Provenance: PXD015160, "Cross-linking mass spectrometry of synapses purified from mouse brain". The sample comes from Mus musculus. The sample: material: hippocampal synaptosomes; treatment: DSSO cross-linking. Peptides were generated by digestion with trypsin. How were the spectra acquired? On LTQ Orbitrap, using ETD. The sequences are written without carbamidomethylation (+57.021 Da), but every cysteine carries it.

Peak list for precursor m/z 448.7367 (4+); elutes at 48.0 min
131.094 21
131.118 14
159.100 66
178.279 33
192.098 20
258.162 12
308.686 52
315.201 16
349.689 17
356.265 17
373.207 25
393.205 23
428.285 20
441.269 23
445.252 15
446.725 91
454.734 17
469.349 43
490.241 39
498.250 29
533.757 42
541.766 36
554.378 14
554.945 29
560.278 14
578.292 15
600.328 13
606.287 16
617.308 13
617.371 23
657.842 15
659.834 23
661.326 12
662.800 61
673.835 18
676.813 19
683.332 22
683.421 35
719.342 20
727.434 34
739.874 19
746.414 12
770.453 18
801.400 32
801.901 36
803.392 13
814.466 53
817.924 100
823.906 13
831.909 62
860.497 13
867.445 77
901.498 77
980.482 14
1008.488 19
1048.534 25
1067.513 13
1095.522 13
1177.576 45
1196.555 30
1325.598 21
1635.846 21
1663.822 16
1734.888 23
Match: LKPLEESSM[Oxidation]ETSLRR
Posterior probability: 99%
PTMs: oxidation on M9
Precursor mass error: -1.1 ppm
Intensity explained: 61%
Backbone bonds with an ion: 12 of 14
Neutral mass: 1790.918 Da
Residues whose order the peaks leave open: K2-P3
Assignments: 159.100 z1 | 315.201 z2 | 428.285 z3 | 258.162 z4 2+ | 308.686 z5 2+ | 373.207 z6 2+ | 446.725 z7 2+ | 490.241 z8 2+ | 533.757 z9 2+ | 662.800 z11 2+ | 719.342 z12 2+ | 831.909 z14 2+ | 554.945 z14 3+ | 131.118 c1 | 356.265 c3 | 469.349 c4 | 727.434 c6 | 814.466 c7 | 901.498 c8 | 1048.534 c9 | 1177.576 c10 | 683.332 c12 2+ | 739.874 c13 2+ | 817.924 c14 2+ | 617.371 z5+H | 746.414 z6+H | 980.482 z8+H | 1067.513 z9+H | 1196.555 z10+H | 1325.598 z11+H | 1663.822 z14+H